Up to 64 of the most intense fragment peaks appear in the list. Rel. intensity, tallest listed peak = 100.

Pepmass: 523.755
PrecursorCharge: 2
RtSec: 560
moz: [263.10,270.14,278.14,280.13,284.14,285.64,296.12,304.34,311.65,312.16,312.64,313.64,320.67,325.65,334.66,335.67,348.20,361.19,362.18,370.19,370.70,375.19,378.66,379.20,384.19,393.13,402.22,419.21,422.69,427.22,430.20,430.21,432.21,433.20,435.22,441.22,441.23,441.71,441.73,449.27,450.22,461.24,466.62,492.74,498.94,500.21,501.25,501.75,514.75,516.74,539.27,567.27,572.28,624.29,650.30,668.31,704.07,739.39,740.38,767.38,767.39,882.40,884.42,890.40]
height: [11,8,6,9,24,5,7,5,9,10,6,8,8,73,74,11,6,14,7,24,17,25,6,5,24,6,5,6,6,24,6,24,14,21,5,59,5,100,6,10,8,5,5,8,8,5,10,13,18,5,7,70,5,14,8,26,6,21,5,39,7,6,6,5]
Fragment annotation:
mz,ion
280.13,y2
379.20,y3
890.40,y8
430.21,b4
567.27,b5
284.14,b5++
668.31,b6
334.66,b6++
767.38,b7
384.19,b7++
441.22,b8++
263.10,y2-NH3
650.30,b6-H2O
325.65,b6-H2O++
375.19,b7-H2O++
432.21,b8-H2O++
539.27,a5
739.39,a7
514.75,prec-H2O++
Suggested sequence: RGSEHTVNF (99%)
Modified residues: none | Calculated monoisotopic mass: 1045.4941 Da | Bond coverage: 6 of 8 | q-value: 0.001 | Species: Mus musculus | Residues the ladder does not order: G2-E4

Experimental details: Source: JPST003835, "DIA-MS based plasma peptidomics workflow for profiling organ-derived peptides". Source organism: Mus musculus. Recorded for this sample: material: plasma; extract: endogenous peptide extract. Measurement was carried out with no protease digestion. MS used: timsTOF HT.